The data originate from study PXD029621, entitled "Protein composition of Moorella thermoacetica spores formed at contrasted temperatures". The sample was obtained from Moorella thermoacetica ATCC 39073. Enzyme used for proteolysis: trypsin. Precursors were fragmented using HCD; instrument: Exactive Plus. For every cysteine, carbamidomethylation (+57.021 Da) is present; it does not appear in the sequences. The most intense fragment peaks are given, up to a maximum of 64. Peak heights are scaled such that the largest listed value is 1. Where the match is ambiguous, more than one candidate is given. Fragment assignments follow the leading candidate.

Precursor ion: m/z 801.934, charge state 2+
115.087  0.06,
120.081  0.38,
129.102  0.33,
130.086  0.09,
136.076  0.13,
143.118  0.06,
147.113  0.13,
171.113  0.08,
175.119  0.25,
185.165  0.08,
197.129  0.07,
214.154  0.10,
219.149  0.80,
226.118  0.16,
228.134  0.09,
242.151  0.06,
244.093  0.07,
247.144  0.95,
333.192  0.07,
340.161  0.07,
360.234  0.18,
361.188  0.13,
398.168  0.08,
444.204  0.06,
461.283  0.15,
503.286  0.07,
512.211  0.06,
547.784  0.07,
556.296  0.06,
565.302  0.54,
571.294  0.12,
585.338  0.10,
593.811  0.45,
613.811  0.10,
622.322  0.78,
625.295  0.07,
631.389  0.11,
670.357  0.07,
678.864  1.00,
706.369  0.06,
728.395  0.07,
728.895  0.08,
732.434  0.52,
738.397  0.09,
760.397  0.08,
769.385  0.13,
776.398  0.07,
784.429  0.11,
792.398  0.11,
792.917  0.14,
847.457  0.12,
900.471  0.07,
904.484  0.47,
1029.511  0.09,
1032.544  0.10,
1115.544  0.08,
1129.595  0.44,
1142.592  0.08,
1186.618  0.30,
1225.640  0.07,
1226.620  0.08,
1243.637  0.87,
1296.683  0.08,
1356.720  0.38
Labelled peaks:
y1	147.113
y4	461.283
y6	631.389
y7	732.434
y8	847.457
y9	904.484
y10	1032.544
y11	1129.595
y11(2+)	565.302
y12	1186.618
y12(2+)	593.811
y13(2+)	622.322
y14	1356.720
y14(2+)	678.864
y15(2+)	728.395
b2	247.144
b11	1029.511
b12	1142.592
b13	1243.637
y1-H2O	129.102
y1-NH3	130.086
y11-H2O(2+)	556.296
y13-NH3(2+)	613.811
y14-NH3(2+)	670.357
b8-H2O	738.397
a2	219.149
internal IG-CO	143.118
internal IG	171.113
internal PQ	226.118
internal IGG	228.134
internal GGPQ	340.161
internal PQGD	398.168
F immonium	120.081
y15(2+) M+1	728.895
Likeliest peptide: FVIGGPQGDTGLTGRK
Estimated confidence: 0.99
Other candidates: none
Modifications: none; Elemental formula: C70H115N21O22; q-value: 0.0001; Observed mass: 1601.853 Da